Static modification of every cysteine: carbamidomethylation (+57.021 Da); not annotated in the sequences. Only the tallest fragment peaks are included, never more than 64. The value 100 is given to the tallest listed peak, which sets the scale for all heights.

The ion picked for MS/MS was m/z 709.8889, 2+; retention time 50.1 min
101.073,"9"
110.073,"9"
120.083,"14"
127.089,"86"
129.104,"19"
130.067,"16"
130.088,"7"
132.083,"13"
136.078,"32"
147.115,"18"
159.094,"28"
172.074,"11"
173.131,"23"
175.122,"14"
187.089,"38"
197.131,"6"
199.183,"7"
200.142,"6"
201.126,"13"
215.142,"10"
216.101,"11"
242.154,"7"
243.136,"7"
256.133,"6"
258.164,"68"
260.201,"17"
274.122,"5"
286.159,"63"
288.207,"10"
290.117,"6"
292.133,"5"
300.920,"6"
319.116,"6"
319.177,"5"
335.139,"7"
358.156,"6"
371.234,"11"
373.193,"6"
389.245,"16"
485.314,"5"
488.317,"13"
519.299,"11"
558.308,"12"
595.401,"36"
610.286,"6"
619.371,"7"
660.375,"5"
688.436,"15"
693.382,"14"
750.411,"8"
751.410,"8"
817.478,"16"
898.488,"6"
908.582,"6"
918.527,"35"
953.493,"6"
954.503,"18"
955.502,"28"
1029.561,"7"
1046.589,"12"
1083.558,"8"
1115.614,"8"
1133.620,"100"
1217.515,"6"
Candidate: VWSQTESLVELK [very strong, 99%]
PTMs: none
Formula: C64H103N15O21
Monoisotopic mass: 1417.7453 Da
Precursor mass error: +12.6 ppm
Share of listed intensity explained: 53%
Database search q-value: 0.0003
From protein: Phosphoglycerate dehydrogenase (RAK27_02710, A0AAW9JXY9)
Protein positions: 129-140
Species: Carnobacterium maltaromaticum
Observed mass: 1417.763 Da
Residues whose order the peaks leave open: V1-W2, S7-L8
Matched peaks: y10 = 1133.620 | a2 = 258.164 | b2 = 286.159 | y8 = 918.527 | imm W = 159.094 | internal SL-CO = 173.131 | y1-H2O = 129.104 | y1 = 147.115 | y2 = 260.201 | y3 = 389.245 | y7 = 817.478 | y6 = 688.436 | y4 = 488.317 | internal SL = 201.126 | y10-H2O^2 = 558.308 | y9 = 1046.589 | y3-H2O = 371.234 | internal SQ = 216.101 | internal EL-CO = 215.142 | imm Q = 101.073 | y10-H2O = 1115.614 | y9-NH3 = 1029.561 | y1-NH3 = 130.088 | internal EL = 243.136 | b3 = 373.193 | internal WS = 274.122

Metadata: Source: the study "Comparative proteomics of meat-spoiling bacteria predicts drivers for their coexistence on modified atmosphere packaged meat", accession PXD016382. Sample conditions: material: bacterial cells; medium: meat simulation medium; time: exponential growth phase. For digestion, trypsin was used. For these measurements the instrument was Q Exactive HF-X and fragmentation was done by HCD.